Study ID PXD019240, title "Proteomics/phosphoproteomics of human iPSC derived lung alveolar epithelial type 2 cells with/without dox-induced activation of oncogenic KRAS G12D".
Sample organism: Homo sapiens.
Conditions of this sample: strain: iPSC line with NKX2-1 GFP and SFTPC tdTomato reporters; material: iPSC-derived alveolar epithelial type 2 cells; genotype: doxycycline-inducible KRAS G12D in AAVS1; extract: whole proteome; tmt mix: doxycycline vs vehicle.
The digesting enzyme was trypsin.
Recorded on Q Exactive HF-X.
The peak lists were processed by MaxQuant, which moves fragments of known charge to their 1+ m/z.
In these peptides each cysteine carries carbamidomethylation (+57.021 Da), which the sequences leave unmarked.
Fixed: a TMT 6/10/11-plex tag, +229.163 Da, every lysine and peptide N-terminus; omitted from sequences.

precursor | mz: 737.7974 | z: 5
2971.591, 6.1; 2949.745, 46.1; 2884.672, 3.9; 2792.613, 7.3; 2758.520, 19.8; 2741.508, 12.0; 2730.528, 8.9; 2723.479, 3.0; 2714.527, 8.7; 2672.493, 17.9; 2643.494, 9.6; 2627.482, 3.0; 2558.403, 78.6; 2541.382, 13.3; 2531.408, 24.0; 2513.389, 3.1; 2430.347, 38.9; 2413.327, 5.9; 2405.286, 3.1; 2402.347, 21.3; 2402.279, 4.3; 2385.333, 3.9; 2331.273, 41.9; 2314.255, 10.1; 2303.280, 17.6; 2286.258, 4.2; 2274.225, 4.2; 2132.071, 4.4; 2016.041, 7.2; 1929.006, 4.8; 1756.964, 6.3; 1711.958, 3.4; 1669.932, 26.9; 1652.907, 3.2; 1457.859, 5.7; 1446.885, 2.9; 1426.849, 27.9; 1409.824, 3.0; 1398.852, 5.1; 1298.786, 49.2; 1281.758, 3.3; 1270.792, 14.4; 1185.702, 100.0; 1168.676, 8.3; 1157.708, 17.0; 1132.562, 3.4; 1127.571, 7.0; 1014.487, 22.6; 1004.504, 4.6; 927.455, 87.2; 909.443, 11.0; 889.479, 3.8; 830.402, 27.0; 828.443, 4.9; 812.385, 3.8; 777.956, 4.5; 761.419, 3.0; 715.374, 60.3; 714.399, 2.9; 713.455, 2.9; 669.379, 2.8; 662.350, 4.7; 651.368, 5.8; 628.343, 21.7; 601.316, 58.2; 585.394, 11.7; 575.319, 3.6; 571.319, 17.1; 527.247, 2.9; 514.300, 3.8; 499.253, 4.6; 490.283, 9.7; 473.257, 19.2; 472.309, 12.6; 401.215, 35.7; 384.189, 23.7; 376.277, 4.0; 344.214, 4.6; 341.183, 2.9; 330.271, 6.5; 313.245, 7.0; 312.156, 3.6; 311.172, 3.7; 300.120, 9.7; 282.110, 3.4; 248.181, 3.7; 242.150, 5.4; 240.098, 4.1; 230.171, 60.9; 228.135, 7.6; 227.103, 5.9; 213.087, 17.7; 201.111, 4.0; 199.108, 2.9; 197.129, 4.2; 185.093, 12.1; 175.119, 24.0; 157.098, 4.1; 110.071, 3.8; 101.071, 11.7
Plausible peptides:
1. GGEQINKIQQDSGCKVQISPDSGGLPER: almost certain, 99%
Modifications: only the fixed ones
Calculated monoisotopic mass: 3683.9510 Da
Precursor error: -0.1 ppm
Explained intensity: 83%
Cleavages seen: 24 of 27
Protein match: Far upstream element-binding protein 2 (KHSRP, Q92945)
Taxon: Homo sapiens
Matched peaks:
  1185.702 b7
  927.455 y9
  2558.403 b17
  230.171 intact tag
  715.374 y7
  601.316 b4
  1298.786 b8
  2331.273 b15
  2430.347 b16
  401.215 y3
  1426.849 b9
  830.402 y8
  1669.932 b11
  175.119 y1
  384.189 y3-NH3
  1014.487 y10
  628.343 y6
  2402.347 a16
  2758.520 b19
  473.257 b3
  213.087 internal PD
  2303.280 a15
  571.319 y5
  1157.708 a7
  1270.792 a8
  2541.382 b17-NH3
  472.309 internal NK
  185.093 internal SP
  2741.508 b19-NH3
  101.071 imm. Q
  585.394 internal INK
  909.443 y9-H2O
  2314.255 b15-NH3
  300.120 internal SPD
  2730.528 a19
  1168.676 b7-NH3
  228.135 internal IN
  2016.041 y17
  1127.571 y11
  1756.964 b12
  2971.591 y23
  2413.327 b16-NH3
  227.103 internal PE
  242.150 internal QI
  1398.852 a9
  828.443 b6
  1929.006 y16
  662.350 internal SGCK
  344.214 b2
  777.956 b10++
  157.098 internal SP-CO
  201.111 y3++
  812.385 y8-H2O
  514.300 y4
  575.319 internal GCK
  282.110 internal SPD-H2O
  1711.958 y14
  1281.758 b8-NH3
  1652.907 b11-NH3
  1409.824 b9-NH3
  713.455 internal QINK
  199.108 internal PE-CO
  527.247 internal PDSGGL
  714.399 b5